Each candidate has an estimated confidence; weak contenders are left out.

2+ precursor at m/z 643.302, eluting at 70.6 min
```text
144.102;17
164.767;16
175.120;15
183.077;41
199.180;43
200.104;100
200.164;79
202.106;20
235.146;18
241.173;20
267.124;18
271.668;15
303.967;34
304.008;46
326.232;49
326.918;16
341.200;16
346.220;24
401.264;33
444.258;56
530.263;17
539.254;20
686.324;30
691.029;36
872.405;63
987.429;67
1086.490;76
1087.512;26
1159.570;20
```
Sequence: AQVDWFSNYR
How sure: 99%
Calculated monoisotopic mass: 1284.5887 Da | Bonds covered: 6 of 9 | Protein match: Mitochondrial inner membrane protease ATP23 homolog (atp23, A4IGF3) | Position in protein: 144-153 | Species: Danio rerio | Observed mass: 1284.589 Da
Peak annotations: 200.104 b2, 1086.490 y8, 987.429 y7, 872.405 y6, 183.077 b2-17, 686.324 y5, 539.254 y4, 175.120 y1

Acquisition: The biological source of the sample is Danio rerio. Study of the role of Bbs1/BBSome in zebrafish photoreceptor outer segment protein composition. Outer segments were mechanically isolated and sucrose-gradient enriched from adult (5 month) zygotic bbs1 mutants and wild-type sibling controls (4 pooled samples each) and analysed by label-free quantitative proteomics. Outer segments isolated from dissected retinae, sucrose gradient enrichment, iST kit digestion (trypsin), iRT spike-in; nanoLC C18 (M-Class) on Q Exactive HF-X, DDA top20 HCD, label-free quantification. Proteolytic enzyme: trypsin. Fragmented by HCD.